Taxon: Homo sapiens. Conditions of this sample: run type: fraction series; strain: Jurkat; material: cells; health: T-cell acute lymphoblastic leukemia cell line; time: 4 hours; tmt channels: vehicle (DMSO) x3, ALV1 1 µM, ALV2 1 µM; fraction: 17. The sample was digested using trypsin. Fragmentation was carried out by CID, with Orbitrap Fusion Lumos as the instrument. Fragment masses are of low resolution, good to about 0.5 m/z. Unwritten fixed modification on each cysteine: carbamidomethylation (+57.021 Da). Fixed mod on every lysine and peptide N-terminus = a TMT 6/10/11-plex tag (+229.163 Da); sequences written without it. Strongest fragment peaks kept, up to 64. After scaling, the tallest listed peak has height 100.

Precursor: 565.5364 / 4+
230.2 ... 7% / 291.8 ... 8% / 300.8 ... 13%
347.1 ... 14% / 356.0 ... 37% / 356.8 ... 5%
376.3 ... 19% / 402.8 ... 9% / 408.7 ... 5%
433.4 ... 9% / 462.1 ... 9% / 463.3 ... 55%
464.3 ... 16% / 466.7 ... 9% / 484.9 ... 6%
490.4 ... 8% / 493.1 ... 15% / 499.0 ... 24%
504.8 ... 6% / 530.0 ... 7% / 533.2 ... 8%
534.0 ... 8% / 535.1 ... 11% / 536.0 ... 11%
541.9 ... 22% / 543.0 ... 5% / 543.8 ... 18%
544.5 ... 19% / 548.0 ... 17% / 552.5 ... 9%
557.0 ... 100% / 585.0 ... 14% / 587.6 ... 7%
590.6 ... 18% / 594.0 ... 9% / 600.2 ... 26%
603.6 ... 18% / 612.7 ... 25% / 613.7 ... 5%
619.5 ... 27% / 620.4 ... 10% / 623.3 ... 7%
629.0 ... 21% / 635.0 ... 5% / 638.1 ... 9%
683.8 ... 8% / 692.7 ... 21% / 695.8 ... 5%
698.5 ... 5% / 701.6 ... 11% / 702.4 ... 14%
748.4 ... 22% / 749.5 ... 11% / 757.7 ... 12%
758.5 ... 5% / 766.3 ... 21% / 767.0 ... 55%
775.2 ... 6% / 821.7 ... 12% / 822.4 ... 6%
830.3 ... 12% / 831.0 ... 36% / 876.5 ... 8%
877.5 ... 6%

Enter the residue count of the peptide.
Number of residues: 14.

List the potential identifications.
IFEEQCHTQEQHSK, 0.99

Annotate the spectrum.
  463.3 y2
  619.5 b3
  612.7 y8²⁺
  748.4 b4
  629.0 b8-H2O²⁺ or b13³⁺
  766.3 b10²⁺
  376.3 y1
  543.8 y7²⁺
  464.3 y2 13C
  300.8 y3²⁺
  830.3 b11²⁺
  749.5 b4 13C
  620.4 b3 13C
  638.1 b8²⁺
  876.5 b5
  490.4 b2
  587.6 b7²⁺

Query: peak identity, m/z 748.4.
The ion at m/z 748.4 is b4, corresponding to the first 4 residues (IFEE), charge 1+.